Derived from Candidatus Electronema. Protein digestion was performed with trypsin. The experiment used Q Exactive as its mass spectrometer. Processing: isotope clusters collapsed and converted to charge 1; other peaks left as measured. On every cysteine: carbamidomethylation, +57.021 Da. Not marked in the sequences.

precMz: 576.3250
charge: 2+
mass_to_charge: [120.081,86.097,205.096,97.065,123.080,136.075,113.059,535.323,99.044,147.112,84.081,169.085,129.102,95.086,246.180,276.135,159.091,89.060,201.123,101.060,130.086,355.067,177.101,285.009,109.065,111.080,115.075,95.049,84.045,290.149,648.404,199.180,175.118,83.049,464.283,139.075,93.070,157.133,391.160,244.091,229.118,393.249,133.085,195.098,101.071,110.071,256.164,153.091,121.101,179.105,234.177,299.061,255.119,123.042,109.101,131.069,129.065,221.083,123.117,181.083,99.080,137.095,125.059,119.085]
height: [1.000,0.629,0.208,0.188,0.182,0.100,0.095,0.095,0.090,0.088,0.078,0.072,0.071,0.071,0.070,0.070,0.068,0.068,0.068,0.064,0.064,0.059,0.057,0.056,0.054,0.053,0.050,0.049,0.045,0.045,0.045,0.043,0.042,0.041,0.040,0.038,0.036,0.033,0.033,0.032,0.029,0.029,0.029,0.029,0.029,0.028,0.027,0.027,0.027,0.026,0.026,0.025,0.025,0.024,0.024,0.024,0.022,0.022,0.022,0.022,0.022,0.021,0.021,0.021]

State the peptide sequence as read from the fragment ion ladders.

At charge 2+, a precursor m/z of 576.3250 gives a neutral mass of 1150.635 Da.

y ions: C-terminus first, starting mass water plus a proton (19.018):
y1 147.112: +128.094 = K
y2 246.180: +99.068 = V
y3 393.249: +147.069 = F
y4 464.283: +71.034 = A
y5 535.323: +71.040 = A
y6 648.404: +113.081 = L/I
Gap between the last y ion and the whole peptide (MH+): 503.24 = residues left unassigned

The b-ion series, read from the N-terminus, with a start of 1.007 (one proton):
b2 205.096: +204.089 = a gap consistent with F + G
b3 276.135: +71.039 = A
b4 391.160: +115.025 = D

Given the precursor mass, the b ion at 391.160 and the y ion at 648.404 break bonds that are 113.09 apart: L/I

The steps fix [204.089]ADLLAAFVK, where a mass stands for residues that they leave open. L is written for L/I.

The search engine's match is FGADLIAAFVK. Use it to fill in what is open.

The gap of 204.089 is FG, calculated 204.090.
The peptide's calculated mass is 1150.639 Da.

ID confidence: high
Labelled peaks:
84.081  imm. K-NH3
86.097  imm. L/I
101.071  internal GA-CO
120.081  imm. F
129.065  internal GA
129.102  y1-H2O
130.086  y1-NH3
147.112  y1
177.101  a2
201.123  internal DL-CO
205.096  b2
229.118  internal DL
244.091  internal GAD
246.180  y2
256.164  internal IAA
276.135  b3
290.149  internal AAF
391.160  b4
393.249  y3
464.283  y4
535.323  y5
648.404  y6